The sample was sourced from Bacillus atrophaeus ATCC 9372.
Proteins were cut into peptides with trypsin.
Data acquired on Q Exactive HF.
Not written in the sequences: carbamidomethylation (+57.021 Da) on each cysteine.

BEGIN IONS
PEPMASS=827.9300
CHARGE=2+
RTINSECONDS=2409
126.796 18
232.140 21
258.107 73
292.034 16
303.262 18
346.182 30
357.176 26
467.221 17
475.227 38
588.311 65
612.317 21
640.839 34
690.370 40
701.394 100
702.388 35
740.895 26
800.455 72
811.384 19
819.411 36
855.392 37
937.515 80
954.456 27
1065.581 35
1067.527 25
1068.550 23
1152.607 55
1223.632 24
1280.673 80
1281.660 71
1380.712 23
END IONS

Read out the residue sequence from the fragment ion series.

Given a precursor m/z of 827.9300 and a charge of 2+, the neutral mass equals 1653.845 Da.

y series (read from the C-terminus; start 19.018, water plus a proton):
y2 232.140: +213.122 = possibly G + R, or N + V
y3 346.182: +114.042 = N
y4 475.227: +129.045 = E
y5 588.311: +113.084 = L/I
y6 701.394: +113.083 = L/I
y7 800.455: +99.061 = V
y8 937.515: +137.060 = H
y9 1065.581: +128.066 = Q
y10 1152.607: +87.026 = S
y11 1223.632: +71.025 = A
y12 1280.673: +57.041 = G
Subtracting the last y ion from MH+: 374.18 = residues left unassigned

Reading from the N-terminal end, the b series starts at a proton (1.007):
b? 855.392: +854.385 = residues left unassigned
b? 954.456: +99.064 = V
b? 1067.527: +113.071 = L/I

These singly charged ions give only part of the sequence: [374.18]GASQHVLLEN[213.122]. I and L are not distinguished.

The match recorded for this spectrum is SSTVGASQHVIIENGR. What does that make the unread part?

SSTV accounts for the 374.18 gap (calc. 374.180).
GR accounts for the 213.122 gap (calc. 213.123).
Peptide mass: 1653.843 Da (calculated).

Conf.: 99%
Fragment assignments: 232.140 [y2], 258.107 [b3-H2O], 346.182 [y3], 357.176 [b4-H2O], 475.227 [y4], 588.311 [y5], 612.317 [y11²⁺], 640.839 [y12²⁺], 690.370 [y13²⁺], 701.394 [y6], 740.895 [y14²⁺], 800.455 [y7], 819.411 [precursor-NH3²⁺], 855.392 [b9], 937.515 [y8], 954.456 [b10], 1065.581 [y9], 1067.527 [b11], 1152.607 [y10], 1223.632 [y11], 1280.673 [y12]